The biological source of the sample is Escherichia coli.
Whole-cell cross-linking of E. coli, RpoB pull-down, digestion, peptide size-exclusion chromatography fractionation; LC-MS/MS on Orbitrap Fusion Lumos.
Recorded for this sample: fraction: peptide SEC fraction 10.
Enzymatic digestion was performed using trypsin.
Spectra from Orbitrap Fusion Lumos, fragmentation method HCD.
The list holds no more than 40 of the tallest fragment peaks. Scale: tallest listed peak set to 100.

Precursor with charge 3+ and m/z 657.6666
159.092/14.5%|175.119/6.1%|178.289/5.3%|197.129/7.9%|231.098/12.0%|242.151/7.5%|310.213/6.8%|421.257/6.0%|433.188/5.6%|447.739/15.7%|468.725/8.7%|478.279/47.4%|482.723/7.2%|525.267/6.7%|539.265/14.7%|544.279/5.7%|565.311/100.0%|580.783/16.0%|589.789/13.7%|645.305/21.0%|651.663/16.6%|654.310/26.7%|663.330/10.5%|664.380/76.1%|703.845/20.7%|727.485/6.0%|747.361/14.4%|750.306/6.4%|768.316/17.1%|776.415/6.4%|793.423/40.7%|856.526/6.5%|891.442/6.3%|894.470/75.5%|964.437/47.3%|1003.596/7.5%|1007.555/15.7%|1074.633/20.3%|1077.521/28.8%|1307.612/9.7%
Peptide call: WDPHTMPVITEVSGFVR
Certainty: 99%
Close rivals: none
Modifications: none; Calculated mass: 1969.9720 Da; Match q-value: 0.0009; Source protein: DNA-directed RNA polymerase subunit beta' (rpoC, P0A8T8); Position in protein: 1020-1036; Observed mass: 1969.978 Da; Cleavage: one end was not made by the enzyme
Annotation: [(159.092, "imm(W)"), (175.119, "y1"), (197.129, "internal-PV"), (231.098, "internal-TE"), (310.213, "internal-PVI"), (421.257, "y3"), (433.188, "b7++"), (447.739, "y8++"), (478.279, "y4"), (482.723, "b8++"), (539.265, "b9++"), (565.311, "y5"), (580.783, "b10-H2O++"), (589.789, "b10++"), (645.305, "b11-H2O++"), (651.663, "precursor-H2O+++"), (654.310, "b11++"), (663.330, "internal-PHTMPV"), (664.380, "y6"), (703.845, "b12++"), (747.361, "b13++"), (750.306, "b6-H2O"), (768.316, "b6"), (793.423, "y7"), (894.470, "y8"), (964.437, "b8"), (1007.555, "y9"), (1077.521, "b9"), (1307.612, "b11")]